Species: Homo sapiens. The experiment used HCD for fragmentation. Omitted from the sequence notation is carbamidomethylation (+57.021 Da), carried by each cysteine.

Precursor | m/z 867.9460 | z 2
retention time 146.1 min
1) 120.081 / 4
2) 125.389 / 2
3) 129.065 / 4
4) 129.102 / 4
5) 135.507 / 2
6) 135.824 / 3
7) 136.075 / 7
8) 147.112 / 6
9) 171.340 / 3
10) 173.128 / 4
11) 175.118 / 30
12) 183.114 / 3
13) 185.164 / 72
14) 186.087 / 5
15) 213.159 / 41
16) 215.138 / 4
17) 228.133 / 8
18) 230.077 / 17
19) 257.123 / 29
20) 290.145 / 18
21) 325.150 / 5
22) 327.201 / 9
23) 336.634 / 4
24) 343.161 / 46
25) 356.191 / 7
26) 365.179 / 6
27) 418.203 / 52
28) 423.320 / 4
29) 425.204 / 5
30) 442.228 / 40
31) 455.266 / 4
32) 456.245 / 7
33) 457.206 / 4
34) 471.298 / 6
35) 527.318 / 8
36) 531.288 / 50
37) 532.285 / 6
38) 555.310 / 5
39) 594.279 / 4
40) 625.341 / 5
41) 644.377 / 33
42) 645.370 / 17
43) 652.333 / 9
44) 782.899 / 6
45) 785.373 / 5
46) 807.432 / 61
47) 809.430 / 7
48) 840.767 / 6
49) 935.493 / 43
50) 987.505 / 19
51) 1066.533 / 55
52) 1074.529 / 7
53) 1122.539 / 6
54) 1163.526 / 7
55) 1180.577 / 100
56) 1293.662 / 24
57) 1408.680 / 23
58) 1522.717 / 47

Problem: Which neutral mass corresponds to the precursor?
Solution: The calculation (m/z − 1.00728) × 2 returns 1733.877 Da.

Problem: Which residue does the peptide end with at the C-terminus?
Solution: Arginine, written R.

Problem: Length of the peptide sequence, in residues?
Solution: Number of residues: 14.

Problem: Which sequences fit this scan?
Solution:
#1 VINDLNMQYLIQDR [secure, 99%]

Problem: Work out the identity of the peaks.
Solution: 175.118 -> y1 | 290.145 -> y2 | 418.203 -> y3 | 531.288 -> y4 | 644.377 -> y5 | 807.432 -> y6 | 935.493 -> y7 | 1066.533 -> y8 | 1180.577 -> y9 | 1293.662 -> y10 | 1408.680 -> y11 | 1522.717 -> y12 | 213.159 -> b2 | 327.201 -> b3 | 442.228 -> b4 | 555.310 -> b5 | 425.204 -> b4-NH3 | 652.333 -> b6-NH3 | 185.164 -> a2 | 527.318 -> a5 | 228.133 -> internal IN | 230.077 -> internal ND | 343.161 -> internal IND | 456.245 -> internal INDL | 457.206 -> internal NDLN | 136.075 -> imm Y

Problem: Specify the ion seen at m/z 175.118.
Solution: At m/z 175.118 the ion is y1, which denotes the last residue (R), charge 1+.

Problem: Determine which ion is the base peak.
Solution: For m/z 1180.577, the assignment is y9: the last 9 residues (NMQYLIQDR), charge 1+.